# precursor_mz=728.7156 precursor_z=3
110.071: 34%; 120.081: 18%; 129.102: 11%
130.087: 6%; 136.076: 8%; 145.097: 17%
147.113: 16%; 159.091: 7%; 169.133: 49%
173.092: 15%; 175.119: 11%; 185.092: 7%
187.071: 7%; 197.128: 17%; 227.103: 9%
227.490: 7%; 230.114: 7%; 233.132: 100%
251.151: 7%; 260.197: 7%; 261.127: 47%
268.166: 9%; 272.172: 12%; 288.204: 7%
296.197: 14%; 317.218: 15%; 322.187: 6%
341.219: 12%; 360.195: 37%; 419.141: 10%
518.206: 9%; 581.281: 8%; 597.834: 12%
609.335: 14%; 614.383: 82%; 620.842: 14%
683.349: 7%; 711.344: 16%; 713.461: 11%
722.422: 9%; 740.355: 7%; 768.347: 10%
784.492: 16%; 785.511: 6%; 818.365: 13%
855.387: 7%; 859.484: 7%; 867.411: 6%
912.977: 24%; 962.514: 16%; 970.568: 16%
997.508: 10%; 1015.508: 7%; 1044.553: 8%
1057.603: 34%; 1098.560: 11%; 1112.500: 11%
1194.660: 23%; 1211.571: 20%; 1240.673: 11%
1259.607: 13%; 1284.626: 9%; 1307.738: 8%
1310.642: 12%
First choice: M(ox)LVSSEDVLHSWAVPSLGLK (confidence 0.99)
Mods: oxidation on M1
Elemental formula: C98H158N24O30S
Monoisotopic mass: 2183.1296 Da
Mass error: -2.1 ppm
Matched intensity: 58%
Backbone bonds with an ion: 12 of 19
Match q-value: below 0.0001
Precursor neutral mass: 2183.125 Da
Stretches of unproven order: M1-L2, S4-V8, P15-L17
Fragment assignments: 233.13 = a2, 614.38 = y6, 261.13 = b2, 360.20 = b3, 1057.60 = y10, 110.07 = imm(H), 912.98 = y17(2+), 1194.66 = y11, 197.13 = b2-CH4SO, 962.51 = y18(2+), 784.49 = y8, 147.11 = y1, 970.57 = y9, 317.22 = y3, 296.20 = b3-CH4SO, 597.83 = y11(2+), 713.46 = y7, 129.10 = y1-H2O, 419.14 = int(SSED), 268.17 = int(AVP), 1307.74 = y12, 251.15 = int(LH), 159.09 = imm(W), 185.09 = int(PS), 260.20 = y2, 130.09 = y1-NH3

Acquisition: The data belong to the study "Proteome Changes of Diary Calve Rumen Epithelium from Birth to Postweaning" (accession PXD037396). Species: Bos taurus. The sample: strain: Holstein; material: rumen epithelium. Enzyme: trypsin. How were the spectra acquired? On Q Exactive HF, using HCD.